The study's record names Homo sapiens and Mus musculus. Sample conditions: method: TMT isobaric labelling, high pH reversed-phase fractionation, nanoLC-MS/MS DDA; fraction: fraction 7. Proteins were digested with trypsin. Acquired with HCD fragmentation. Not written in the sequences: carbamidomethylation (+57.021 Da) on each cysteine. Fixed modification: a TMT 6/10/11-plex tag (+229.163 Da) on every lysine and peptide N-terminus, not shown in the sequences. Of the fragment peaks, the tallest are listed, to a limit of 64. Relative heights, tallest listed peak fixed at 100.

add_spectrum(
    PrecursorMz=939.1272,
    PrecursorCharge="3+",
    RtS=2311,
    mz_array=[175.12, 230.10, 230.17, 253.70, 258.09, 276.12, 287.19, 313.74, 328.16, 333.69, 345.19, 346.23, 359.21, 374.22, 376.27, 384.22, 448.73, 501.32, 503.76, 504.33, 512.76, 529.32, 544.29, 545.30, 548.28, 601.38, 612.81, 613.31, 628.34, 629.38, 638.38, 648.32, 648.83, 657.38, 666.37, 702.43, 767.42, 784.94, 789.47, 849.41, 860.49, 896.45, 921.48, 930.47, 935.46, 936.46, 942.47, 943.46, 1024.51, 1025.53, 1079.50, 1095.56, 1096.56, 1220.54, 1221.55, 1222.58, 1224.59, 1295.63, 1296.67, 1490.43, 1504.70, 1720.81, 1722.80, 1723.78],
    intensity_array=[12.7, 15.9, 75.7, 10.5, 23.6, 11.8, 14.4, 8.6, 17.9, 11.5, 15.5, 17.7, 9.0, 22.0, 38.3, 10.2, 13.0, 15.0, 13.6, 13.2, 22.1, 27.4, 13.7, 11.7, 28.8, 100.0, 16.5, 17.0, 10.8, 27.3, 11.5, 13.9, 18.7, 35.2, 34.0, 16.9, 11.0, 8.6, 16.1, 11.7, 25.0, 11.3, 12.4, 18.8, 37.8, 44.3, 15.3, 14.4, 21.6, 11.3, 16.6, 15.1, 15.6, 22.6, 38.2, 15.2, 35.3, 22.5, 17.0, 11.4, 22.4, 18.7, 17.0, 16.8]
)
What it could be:
1) EGIHTEQAEAPCMGSQASTPQK	99%
Calculated monoisotopic mass: 2814.3682 Da
Precursor error: -3.0 ppm
Matched intensity: 60%
Backbone bonds with an ion: 15 of 21
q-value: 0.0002
Residues the ladder does not order: G2-I3, P11-Q16
Assignments: 376.27 = y1; 504.33 = y2; 601.38 = y3; 702.43 = y4; 789.47 = y5; 860.49 = y6; 1720.81 = y14; 896.45 = y15^2; 359.21 = b1; 529.32 = b3; 666.37 = b4; 333.69 = b4^2; 767.42 = b5; 384.22 = b5^2; 448.73 = b6^2; 1024.51 = b7; 512.76 = b7^2; 1095.56 = b8; 548.28 = b8^2; 1224.59 = b9; 612.81 = b9^2; 1295.63 = b10; 648.32 = b10^2; 1220.54 = b21^2; 503.76 = b7-H2O^2; 1722.80 = b14-H2O; 1723.78 = b14-NH3; 501.32 = a3; 638.38 = a4; 230.10 = internal-PC-CO; 258.09 = internal-PC; 230.17 = cleaved tag; 613.31 = b9^2+i; 648.83 = b10^2+i; 1096.56 = b8+i